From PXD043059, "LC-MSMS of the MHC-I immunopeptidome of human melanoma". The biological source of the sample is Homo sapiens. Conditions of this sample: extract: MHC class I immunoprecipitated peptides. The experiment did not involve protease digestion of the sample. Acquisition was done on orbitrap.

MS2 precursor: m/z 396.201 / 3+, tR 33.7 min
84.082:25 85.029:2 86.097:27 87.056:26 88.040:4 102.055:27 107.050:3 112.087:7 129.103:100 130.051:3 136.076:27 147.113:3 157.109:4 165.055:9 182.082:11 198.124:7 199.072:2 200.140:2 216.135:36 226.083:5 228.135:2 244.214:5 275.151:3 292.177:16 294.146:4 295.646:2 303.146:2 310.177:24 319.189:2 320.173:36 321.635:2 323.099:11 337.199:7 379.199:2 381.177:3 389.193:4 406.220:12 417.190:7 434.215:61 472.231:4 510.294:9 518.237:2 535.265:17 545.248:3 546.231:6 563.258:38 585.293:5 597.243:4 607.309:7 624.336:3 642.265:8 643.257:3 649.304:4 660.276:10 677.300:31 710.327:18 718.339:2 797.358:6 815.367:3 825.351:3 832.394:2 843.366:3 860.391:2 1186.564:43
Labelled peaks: imm. K-NH3 (84.082), imm. L/I (86.097), imm. N (87.056), imm. E (102.055), imm. R-NH3 (112.087), imm. Y (136.076), y1 (182.082), SK-H2O internal (198.124), NL-CO internal (200.140), SK internal (216.135), NL internal (228.135), a2 (292.177), b2-NH3 (303.146), y2 (310.177), b2 (320.173), y3-H2O (379.199), a3 (406.220), b3-NH3 (417.190), b3 (434.215), y4 (510.294), a4 (535.265), b4-H2O (545.248), b4-NH3 (546.231), b4 (563.258), y5-NH3 (607.309), y5 (624.336), a5 (649.304), b5-NH3 (660.276), b5 (677.300), b7-NH3 (860.391)
Assignment: RYNENLSKY - high, 99%
Formula: C52H79N15O17
Monoisotopic mass: 1185.5778 Da
Share of listed intensity explained: 63%
Bond coverage: 6 of 8
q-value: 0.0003
Organism: Homo sapiens
Measured neutral mass: 1185.581 Da
Order taken from the database: R1-Y2, L6-S7